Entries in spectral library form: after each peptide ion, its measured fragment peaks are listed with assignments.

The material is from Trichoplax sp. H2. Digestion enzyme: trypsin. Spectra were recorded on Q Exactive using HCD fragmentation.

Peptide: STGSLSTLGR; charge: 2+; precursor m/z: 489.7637
70.066	191
72.081	133
73.047	27
84.045	35
84.081	101
86.097	999 [immonium L/I]
87.056	47
96.757	154
101.071	117
102.055	29
104.053	105
110.071	43
116.071	207
120.081	125
129.102	216
136.076	60
143.081	203
147.113	108
159.112	46
161.092	147 [a2]
171.077	44 [b2-H2O]
171.112	28
172.116	142
173.129	27
175.119	206 [y1]
180.102	33
181.061	43
185.165	167
189.085	188 [b2]
200.141	29
201.123	36
213.159	51
215.139	37
217.137	344
228.097	52 [b3-H2O]
242.151	31
260.196	32
271.105	28
349.677	34
390.042	28
401.982	35
410.199	34
433.204	50
446.273	46 [y4]
450.346	26
501.312	32
510.793	28
518.287	29
533.303	364 [y5]
548.931	29
617.344	50
630.402	26
646.391	44 [y6]
686.002	28
703.346	109
733.389	104
747.398	30 [b8]
763.932	29
767.352	44
790.434	124 [y8]
828.438	34
860.257	30
886.956	30
946.219	33
Estimated confidence: 99%

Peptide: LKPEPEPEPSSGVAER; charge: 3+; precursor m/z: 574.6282
84.045	53 [immonium E-H2O]
84.081	315 [immonium K-NH3]
86.097	700 [immonium L/I]
96.755	118
101.071	61
102.055	54 [immonium E]
110.071	167
120.081	41
129.102	999
130.086	114
136.075	257
147.113	278
157.097	123
158.093	44 [y1-NH3]
159.076	38
167.081	45
173.128	103
175.118	313 [y1]
185.092	41
199.108	252
199.180	135
201.124	46
212.103	124
216.133	32
219.112	34
227.102	513
227.176	134
234.146	110
242.187	142 [b2]
244.166	123
260.198	100
296.198	99
297.199	178
299.134	50
314.209	103
315.211	125
324.156	123 [PEP internal]
338.181	38
347.229	220
348.230	310
357.251	46
382.293	35
383.192	49
400.300	45
401.705	277 [y8^2]
410.286	111
453.198	168 [PEPE internal]
461.316	59
468.282	33 [b4]
531.291	35 [y5]
548.322	49
599.294	55
618.317	180 [y6]
677.350	36 [b6-NH3]
680.295	39
694.383	134 [b6]
705.354	232 [y7]
712.380	129
718.367	51
784.396	33 [y8-H2O]
789.410	57
802.403	362 [y8]
876.449	38
920.474	34 [b8]
Estimated confidence: 99%

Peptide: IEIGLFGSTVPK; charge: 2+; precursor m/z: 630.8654
87.056	32
87.100	103
96.756	222
101.071	29
102.055	118 [immonium E]
104.053	28
110.071	31
120.081	243 [immonium F]
129.102	276 [y1-H2O]
130.086	44 [y1-NH3]
133.043	46
136.076	199
143.117	139 [IG-CO internal]
147.112	167 [y1]
157.133	55
159.092	28
169.060	32
169.133	29 [VP-CO internal]
171.112	145 [IG internal]
173.128	29 [TV-CO internal]
175.118	103
183.113	36 [TV-H2O internal]
183.149	29
185.128	41
187.143	35
197.128	116 [VP internal]
199.180	509
200.139	99
201.124	73 [TV internal]
211.143	29
215.138	693 [a2]
226.118	30
226.154	110 [y2-H2O]
227.174	134
228.134	51
229.117	90
242.149	35
243.133	999 [b2]
244.165	539 [y2]
246.089	49
249.159	26
260.194	32
261.970	52
272.122	28
284.195	139 [IGL internal]
300.154	51 [EIG internal]
345.158	34
367.232	26
385.245	36 [a4]
413.237	142 [b4]
444.280	30 [y4]
515.291	29
545.321	26
588.337	164 [y6]
626.327	29
735.408	250 [y7]
846.368	44
848.485	41 [y8]
905.507	355 [y9]
915.535	130
933.086	28
1018.589	185 [y10]
1019.577	102
1033.417	113
Estimated confidence: 99%

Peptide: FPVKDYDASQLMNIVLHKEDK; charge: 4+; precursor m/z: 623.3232
173.127	163
175.118	238
183.111	186
183.148	169
186.087	185
186.123	268
187.070	169 [DA internal]
197.128	493 [PV internal]
199.179	231
200.139	324
201.122	296
214.118	102
214.154	179
216.097	517 [SQ internal]
217.133	546 [a2]
228.132	160 [b4-NH3^2]
245.127	381 [b2]
246.089	490 [MN internal]
260.195	220
262.138	480 [y2]
266.160	105 [HK internal]
272.170	288
329.180	159 [SQL internal]
359.171	433 [LMN internal]
373.168	293 [y3-H2O]
391.180	190 [y3]
395.191	186
433.207	174 [b7^2]
455.227	162
468.723	193 [b8^2]
519.276	373 [y4]
531.317	246
548.310	504 [y9^2]
576.270	181 [b10^2]
582.302	198
605.312	173 [y10-NH3^2]
613.829	999 [y10^2]
636.356	166
656.333	664 [y5]
670.369	966 [y11^2]
673.715	260
717.379	182
725.397	328 [y12-H2O^2]
725.887	394 [y12-NH3^2]
726.389	404 [y12-NH3^2 M+1]
734.901	206
750.379	194 [b6]
751.394	173
760.424	270
760.769	375
769.417	902 [y6]
777.916	220 [y13^2]
779.395	365
782.071	288
789.375	179
865.416	324
866.408	179
868.483	715 [y7]
892.473	197
936.439	322 [b8]
1023.469	233 [b9]
1095.611	238 [y9]
1151.526	166 [b10]
1226.651	170 [y10]
Estimated confidence: 99%